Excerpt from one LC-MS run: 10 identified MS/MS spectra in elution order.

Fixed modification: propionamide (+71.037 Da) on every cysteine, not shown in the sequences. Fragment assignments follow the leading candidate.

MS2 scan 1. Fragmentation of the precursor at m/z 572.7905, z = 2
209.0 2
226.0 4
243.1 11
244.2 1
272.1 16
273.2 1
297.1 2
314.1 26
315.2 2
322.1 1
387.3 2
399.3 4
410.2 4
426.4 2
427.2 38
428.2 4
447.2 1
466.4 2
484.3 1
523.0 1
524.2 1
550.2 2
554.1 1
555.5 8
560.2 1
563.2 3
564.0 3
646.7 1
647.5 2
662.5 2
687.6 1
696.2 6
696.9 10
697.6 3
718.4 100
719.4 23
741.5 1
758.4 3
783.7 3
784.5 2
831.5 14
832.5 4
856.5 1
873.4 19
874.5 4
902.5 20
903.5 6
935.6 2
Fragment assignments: 272.1 = y2 +PR, 718.4 = y6, 831.5 = y7 +L, 902.5 = y8 +A, 243.1 = b2 +NQ, 314.1 = b3 +A, 427.2 = b4 +L, 758.4 = b7 +PAY, 873.4 = b8 +D, 226.0 = b2-NH3, 297.1 = b3-NH3, 410.2 = b4-NH3, 399.3 = a4, 428.2 = b4 iso1, 719.4 = y6 iso1, 832.5 = y7 iso1, 874.5 = b8 iso1, 903.5 = y8 iso1
Candidates:
1) NQALPAYDPR (confident)
Calculated monoisotopic mass: 1143.5673 Da
Intensity explained: 80%
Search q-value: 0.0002

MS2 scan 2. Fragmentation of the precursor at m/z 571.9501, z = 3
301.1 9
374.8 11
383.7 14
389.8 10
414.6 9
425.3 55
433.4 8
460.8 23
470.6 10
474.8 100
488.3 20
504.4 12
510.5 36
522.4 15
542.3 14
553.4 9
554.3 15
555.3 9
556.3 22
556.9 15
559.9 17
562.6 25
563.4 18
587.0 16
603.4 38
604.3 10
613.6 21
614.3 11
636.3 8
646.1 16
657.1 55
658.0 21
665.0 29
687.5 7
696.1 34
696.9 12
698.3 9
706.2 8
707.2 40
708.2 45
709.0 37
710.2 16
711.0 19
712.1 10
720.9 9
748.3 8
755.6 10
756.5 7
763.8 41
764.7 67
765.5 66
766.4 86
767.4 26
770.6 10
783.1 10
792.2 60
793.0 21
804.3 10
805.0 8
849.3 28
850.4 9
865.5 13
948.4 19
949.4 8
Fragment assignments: 488.3 = y4, 603.4 = y5 +D, 766.4 = y6 +Y, 383.7 = y6²⁺, 865.5 = y7 +V, 433.4 = y7²⁺, 504.4 = y9²⁺ +AA, 301.1 = b2 +YH, 389.8 = b7²⁺, 849.3 = b8 +A, 425.3 = b8²⁺, 948.4 = b9 +V, 474.8 = b9²⁺, 556.3 = b10²⁺ +Y, 720.9 = b13²⁺ +DTL, 770.6 = b14²⁺ +V, 748.3 = y6-H2O, 707.2 = y13²⁺ or b6, 604.3 = y5 iso1, 767.4 = y6 iso1, 850.4 = b8 iso1, 949.4 = b9 iso1
Candidates:
1) YHPHGDAAVYDTLVR (confident)
Calculated monoisotopic mass: 1712.8271 Da
Intensity explained: 38%
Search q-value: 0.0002

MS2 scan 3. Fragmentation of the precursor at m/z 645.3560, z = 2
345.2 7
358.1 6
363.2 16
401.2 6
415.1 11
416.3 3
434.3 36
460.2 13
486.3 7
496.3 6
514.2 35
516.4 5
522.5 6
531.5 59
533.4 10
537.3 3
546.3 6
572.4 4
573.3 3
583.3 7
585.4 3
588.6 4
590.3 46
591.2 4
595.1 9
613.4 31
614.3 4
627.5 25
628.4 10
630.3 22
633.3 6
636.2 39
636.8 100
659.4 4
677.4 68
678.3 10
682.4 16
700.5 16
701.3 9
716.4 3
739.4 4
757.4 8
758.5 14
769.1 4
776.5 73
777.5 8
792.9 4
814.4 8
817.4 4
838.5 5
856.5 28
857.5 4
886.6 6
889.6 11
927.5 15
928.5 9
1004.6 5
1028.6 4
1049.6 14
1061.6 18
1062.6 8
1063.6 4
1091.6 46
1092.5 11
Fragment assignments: 363.2 = y3 +TSR, 434.3 = y4 +A, 533.4 = y5 +V, 590.3 = y6 +G, 677.4 = y7 +S, 776.5 = y8 +V, 889.6 = y9 +I, 1004.6 = y10 +D, 1091.6 = y11 +S, 546.3 = y11²⁺, 401.2 = b4, 514.2 = b5 +I, 613.4 = b6 +V, 700.5 = b7 +S, 757.4 = b8 +G, 856.5 = b9 +V, 927.5 = b10 +A, 1028.6 = b11 +T, 345.2 = y3-H2O, 516.4 = y5-NH3, 659.4 = y7-H2O, 758.5 = y8-H2O, 496.3 = b5-H2O, 682.4 = b7-H2O, 739.4 = b8-H2O, 838.5 = b9-H2O, 486.3 = a5, 585.4 = a6, 636.8 = p-H2O²⁺, 591.2 = y6 iso1, 614.3 = b6 iso1, 678.3 = y7 iso1, 701.3 = b7 iso1, 777.5 = y8 iso1, 857.5 = b9 iso1, 928.5 = b10 iso1, 1092.5 = y11 iso1
Candidates:
1) VVSDIVSGVATSR (confident)
Calculated monoisotopic mass: 1288.6987 Da
Intensity explained: 70%
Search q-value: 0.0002

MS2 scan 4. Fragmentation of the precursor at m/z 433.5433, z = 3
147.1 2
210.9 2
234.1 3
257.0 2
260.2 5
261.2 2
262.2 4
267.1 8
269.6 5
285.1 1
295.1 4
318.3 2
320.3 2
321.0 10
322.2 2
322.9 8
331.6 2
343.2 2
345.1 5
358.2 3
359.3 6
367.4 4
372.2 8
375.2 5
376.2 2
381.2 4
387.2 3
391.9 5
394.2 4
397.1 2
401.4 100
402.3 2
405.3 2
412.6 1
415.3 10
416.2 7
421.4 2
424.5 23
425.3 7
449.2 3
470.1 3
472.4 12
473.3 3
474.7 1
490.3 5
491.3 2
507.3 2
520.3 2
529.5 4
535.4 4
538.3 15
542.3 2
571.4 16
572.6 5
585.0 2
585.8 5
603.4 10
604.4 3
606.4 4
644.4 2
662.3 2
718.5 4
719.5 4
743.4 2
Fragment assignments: 375.2 = y3 +EAR, 538.3 = y4 +Y, 585.8 = y9²⁺, 662.3 = b6, 322.9 = b6-H2O²⁺, 376.2 = y3 iso1
Candidates:
1) GASWYPVYEAR (probable)
Calculated monoisotopic mass: 1297.6091 Da
Intensity explained: 10%
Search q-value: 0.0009

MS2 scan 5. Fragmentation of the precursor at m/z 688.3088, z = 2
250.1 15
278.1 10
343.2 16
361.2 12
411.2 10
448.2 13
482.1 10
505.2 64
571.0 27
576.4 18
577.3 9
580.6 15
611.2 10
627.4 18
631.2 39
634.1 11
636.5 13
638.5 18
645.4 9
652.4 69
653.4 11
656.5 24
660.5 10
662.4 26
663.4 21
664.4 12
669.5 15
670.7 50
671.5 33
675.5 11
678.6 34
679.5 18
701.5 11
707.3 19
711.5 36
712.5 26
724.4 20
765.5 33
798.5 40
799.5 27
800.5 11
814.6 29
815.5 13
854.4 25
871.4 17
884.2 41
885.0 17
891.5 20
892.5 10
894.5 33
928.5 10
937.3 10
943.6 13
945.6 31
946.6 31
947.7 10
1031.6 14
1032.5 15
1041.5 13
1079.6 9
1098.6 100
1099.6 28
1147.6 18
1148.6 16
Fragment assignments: 361.2 = y2 +WR, 448.2 = y3 +S, 505.2 = y4 +G, 652.4 = y5 +F, 765.5 = y6 +L, 894.5 = y7 +E, 1041.5 = y8 +M(+15.99), 1098.6 = y9 +G, 631.2 = y10²⁺ +Y, 278.1 = b2 +NY, 482.1 = b4 +GM(+15.99), 611.2 = b5 +E, 724.4 = b6 +L, 871.4 = b7 +F, 928.5 = b8 +G, 343.2 = y2-H2O, 707.3 = b6-NH3, 854.4 = b7-NH3, 250.1 = a2, 653.4 = y5 iso1, 1099.6 = y9 iso1
Candidates:
1) NYGM(+15.99)ELFGSWR (confident)
Calculated monoisotopic mass: 1374.6027 Da
Intensity explained: 40%
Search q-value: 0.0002

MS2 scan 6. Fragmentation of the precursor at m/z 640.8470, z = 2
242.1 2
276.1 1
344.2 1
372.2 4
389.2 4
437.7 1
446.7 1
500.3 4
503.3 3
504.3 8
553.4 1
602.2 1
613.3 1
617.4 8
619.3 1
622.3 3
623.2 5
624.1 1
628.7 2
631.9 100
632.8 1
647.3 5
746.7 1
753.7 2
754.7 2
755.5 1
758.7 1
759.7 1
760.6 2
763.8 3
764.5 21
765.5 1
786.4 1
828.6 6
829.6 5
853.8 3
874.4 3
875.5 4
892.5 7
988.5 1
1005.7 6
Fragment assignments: 504.3 = y4, 617.4 = y5 +L, 764.5 = y6 +F, 503.3 = y8²⁺ +LQ, 500.3 = b4-NH3, 647.3 = b5-NH3, 631.9 = p-H2O²⁺, 765.5 = y6 iso1
Candidates:
1) QFLQFLDLEK (confident)
Calculated monoisotopic mass: 1279.6812 Da
Intensity explained: 65%
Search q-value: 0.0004

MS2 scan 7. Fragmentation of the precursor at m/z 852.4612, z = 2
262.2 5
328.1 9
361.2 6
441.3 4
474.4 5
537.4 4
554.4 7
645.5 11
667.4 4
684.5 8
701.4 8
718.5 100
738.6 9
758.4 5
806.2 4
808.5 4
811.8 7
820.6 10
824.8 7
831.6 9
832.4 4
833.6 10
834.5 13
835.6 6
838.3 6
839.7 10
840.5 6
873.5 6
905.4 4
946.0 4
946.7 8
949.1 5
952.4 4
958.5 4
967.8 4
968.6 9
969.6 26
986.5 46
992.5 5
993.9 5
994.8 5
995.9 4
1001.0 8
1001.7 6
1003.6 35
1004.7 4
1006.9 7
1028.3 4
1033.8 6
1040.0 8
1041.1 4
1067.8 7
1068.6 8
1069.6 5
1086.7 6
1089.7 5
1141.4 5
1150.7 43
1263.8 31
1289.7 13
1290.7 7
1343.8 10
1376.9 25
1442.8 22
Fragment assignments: 262.2 = y2 +SR, 361.2 = y3 +V, 474.4 = y4 +L, 718.5 = y6 +PF, 831.6 = y7 +I, 946.7 = y8 +D, 1003.6 = y9 +G, 1150.7 = y10 +M(+15.99), 1263.8 = y11 +L, 1376.9 = y12 +L, 738.6 = y13²⁺ +V, 328.1 = b3 +NNV, 441.3 = b4 +L, 554.4 = b5 +L, 758.4 = b7 +M(+15.99)G, 873.5 = b8 +D, 986.5 = b9 +I, 1343.8 = b12 +PFL, 1442.8 = b13 +V, 537.4 = b5-NH3, 684.5 = b6-NH3, 968.6 = b9-H2O, 969.6 = b9-NH3, 1004.7 = y9 iso1
Candidates:
1) NNVLLM(+15.99)GDIPFLVSR (confident)
Calculated monoisotopic mass: 1702.9076 Da
Intensity explained: 63%
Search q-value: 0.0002

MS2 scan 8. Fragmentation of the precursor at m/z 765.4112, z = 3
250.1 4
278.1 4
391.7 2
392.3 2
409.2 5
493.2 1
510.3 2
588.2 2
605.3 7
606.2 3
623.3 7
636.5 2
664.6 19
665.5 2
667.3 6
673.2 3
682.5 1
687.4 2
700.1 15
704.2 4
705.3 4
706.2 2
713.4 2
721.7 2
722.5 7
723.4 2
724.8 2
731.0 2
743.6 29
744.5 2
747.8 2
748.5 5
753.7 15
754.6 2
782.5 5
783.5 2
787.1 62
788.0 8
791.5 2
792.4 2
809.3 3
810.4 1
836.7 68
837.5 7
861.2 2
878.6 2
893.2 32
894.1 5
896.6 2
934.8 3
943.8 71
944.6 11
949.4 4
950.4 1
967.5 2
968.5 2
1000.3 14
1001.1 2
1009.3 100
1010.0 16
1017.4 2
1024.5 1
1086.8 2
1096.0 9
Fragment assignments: 782.5 = y7, 664.6 = y12²⁺, 700.1 = y13²⁺ +A, 743.6 = y14²⁺ +S, 787.1 = y15²⁺ +S, 836.7 = y16²⁺ +V, 893.2 = y17²⁺ +L, 943.8 = y18²⁺ +T, 1009.3 = y19²⁺ +M, 278.1 = b2 +NY, 409.2 = b3 +M, 510.3 = b4 +T, 623.3 = b5 +L, 722.5 = b6 +V, 809.3 = b7 +S, 967.5 = b9 +SA, 1024.5 = b10 +G, 1000.3 = y19-H2O²⁺, 605.3 = b5-H2O, 705.3 = b6-NH3, 949.4 = b9-H2O, 250.1 = a2, 706.2 = b6-NH3 iso1, 723.4 = b6 iso1, 783.5 = y7 iso1, 810.4 = b7 iso1, 950.4 = b9-H2O iso1, 968.5 = b9 iso1
Candidates:
1) NYMTLVSSAGIDFLPAITRPK (confident)
Calculated monoisotopic mass: 2293.2140 Da
Intensity explained: 78%
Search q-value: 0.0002

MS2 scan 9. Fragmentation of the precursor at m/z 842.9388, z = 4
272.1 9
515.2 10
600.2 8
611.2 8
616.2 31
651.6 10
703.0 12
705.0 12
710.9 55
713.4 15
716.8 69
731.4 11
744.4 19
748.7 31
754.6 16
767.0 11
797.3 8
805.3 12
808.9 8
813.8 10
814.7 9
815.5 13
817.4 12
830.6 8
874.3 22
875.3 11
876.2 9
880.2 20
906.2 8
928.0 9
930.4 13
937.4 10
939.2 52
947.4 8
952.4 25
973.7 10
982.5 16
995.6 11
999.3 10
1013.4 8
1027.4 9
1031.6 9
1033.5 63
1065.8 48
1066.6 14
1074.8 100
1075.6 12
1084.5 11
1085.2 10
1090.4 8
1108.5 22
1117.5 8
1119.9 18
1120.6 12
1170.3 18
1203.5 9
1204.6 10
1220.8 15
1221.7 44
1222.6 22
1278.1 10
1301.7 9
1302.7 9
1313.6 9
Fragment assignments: 272.1 = y2 +PR, 515.2 = y4 +DQ, 616.2 = y5 +T, 744.4 = y6 +Q, 815.5 = y7 +A, 930.4 = y8 +D, 1031.6 = y9 +T, 982.5 = y18²⁺, 1074.8 = y20²⁺ +PS, 716.8 = y20³⁺, 754.6 = y21³⁺ +L, 880.2 = y24³⁺ +VDY, 731.4 = b6, 830.6 = b7 +V, 1108.5 = b9 +DY, 1221.7 = b10 +L, 611.2 = b10²⁺, 1084.5 = b19²⁺, 1278.1 = b23²⁺, 797.3 = y7-H2O, 1013.4 = y9-H2O, 973.7 = y18-H2O²⁺, 600.2 = b5-H2O, 713.4 = b6-H2O, 1222.6 = b10 iso1
Candidates:
1) ELLDFIVDYLPSPLERPAVAVTDAQTDQPR (confident)
Calculated monoisotopic mass: 3367.7300 Da
Intensity explained: 45%
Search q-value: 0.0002

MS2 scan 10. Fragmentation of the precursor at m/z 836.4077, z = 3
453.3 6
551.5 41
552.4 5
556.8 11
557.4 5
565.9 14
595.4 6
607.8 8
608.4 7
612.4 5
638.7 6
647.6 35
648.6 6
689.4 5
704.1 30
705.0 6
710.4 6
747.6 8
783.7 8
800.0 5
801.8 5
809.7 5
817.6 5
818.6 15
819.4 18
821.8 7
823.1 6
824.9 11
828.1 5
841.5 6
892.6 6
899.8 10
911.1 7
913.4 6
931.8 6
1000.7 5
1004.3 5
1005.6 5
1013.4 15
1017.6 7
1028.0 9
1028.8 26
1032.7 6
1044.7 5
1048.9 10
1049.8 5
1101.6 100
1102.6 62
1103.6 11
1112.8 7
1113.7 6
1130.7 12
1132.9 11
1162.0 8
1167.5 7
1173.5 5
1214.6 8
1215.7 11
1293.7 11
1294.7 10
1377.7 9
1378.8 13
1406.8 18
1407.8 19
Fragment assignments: 453.3 = y3 +FMR, 595.4 = y5 +AA, 710.4 = y6 +D, 841.5 = y7 +M, 1101.6 = y9 +PY, 551.5 = y9²⁺, 1214.6 = y10 +L, 607.8 = y10²⁺, 1377.7 = y11 +Y, 689.4 = y11²⁺, 1017.6 = b9, 1130.7 = b10 +L, 565.9 = b10²⁺, 1293.7 = b11 +Y, 647.6 = b11²⁺, 1406.8 = b12 +L, 704.1 = b12²⁺, 899.8 = b15²⁺ +PYM, 1028.0 = b18²⁺ +DAA, 1000.7 = b9-NH3, 1102.6 = y9 iso1, 1294.7 = b11 iso1, 1407.8 = b12 iso1
Candidates:
1) NFAQNIVETLYLPYMDAAFMR (probable)
Calculated monoisotopic mass: 2506.2025 Da
Intensity explained: 57%
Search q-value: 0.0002

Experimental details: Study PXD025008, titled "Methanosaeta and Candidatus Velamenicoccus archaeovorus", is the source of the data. Conditions of this sample: run type: fraction series; organism: Methanosaeta and Candidatus Velamenicoccus archaeovorus (enrichment culture); material: cells; medium: methanogenic medium with limonene as carbon source; extract: 10 000 S pellet (10kS cells); fraction: gel slice 04. Proteins were subjected to digestion with trypsin. Note that the data were acquired on LTQ Orbitrap Velos with CID fragmentation. MS2 resolution: low (0.5 m/z tolerance).